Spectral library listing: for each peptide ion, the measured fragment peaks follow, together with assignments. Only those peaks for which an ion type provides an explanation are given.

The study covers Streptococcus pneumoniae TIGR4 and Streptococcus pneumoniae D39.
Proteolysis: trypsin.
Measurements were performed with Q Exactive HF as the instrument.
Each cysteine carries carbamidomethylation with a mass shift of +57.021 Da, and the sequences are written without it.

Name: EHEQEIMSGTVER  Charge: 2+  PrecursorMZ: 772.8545
249.098|100.0 <b2-H2O>
267.109|86.6 <b2>
779.370|63.0 <y7>
1278.581|52.9 <y11>
110.072|46.9 <imm. H>
396.151|45.8 <b3>
378.137|44.1 <b3-H2O>
648.328|42.4 <y6>
1149.547|37.5 <y10>
175.119|37.0 <y1>
892.453|36.7 <y8>
1021.489|32.9 <y9>
635.243|23.8 <b5-H2O>
1132.531|17.5 <y10-NH3>
Match probability: 99%

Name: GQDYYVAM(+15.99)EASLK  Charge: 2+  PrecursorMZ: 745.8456
301.112|100.0 <b3>
136.076|69.0 <imm. Y>
186.086|67.0 <b2>
701.378|60.4 <y7-CH4SO>
169.059|55.3 <b2-NH3>
800.446|54.6 <y8-CH4SO>
284.087|47.9 <b3-NH3>
765.384|46.9 <y7>
419.157|33.5 <internal AM(+15.99)EA>
251.103|32.3 <internal DY-CO>
1027.516|32.1 <y9>
864.453|29.3 <y8>
347.228|25.1 <y3>
244.092|23.0 <internal QD>
279.096|23.0 <internal DY>
418.261|20.6 <y4>
147.112|17.7 <y1>
630.346|16.8 <y6-CH4SO>
283.106|15.3 <b3-H2O>
Match probability: 99%

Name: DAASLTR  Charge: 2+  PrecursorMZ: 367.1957
86.098|100.0 <imm. L/I>
159.079|69.6 <a2>
187.072|35.2 <b2>
175.119|21.0 <y1>
547.324|20.2 <y5>
476.284|17.2 <y4>
230.115|9.7 <a3>
259.138|9.1 <y2-NH3>
276.167|8.1 <y2>
158.093|6.2 <y1-NH3>
88.040|5.8 <a1>
201.122|4.9 <internal SL>
173.130|4.3 <internal SL-CO>
529.313|4.0 <y5-H2O>
60.046|3.4 <imm. S>
74.061|2.9 <imm. T>
Match probability: 95%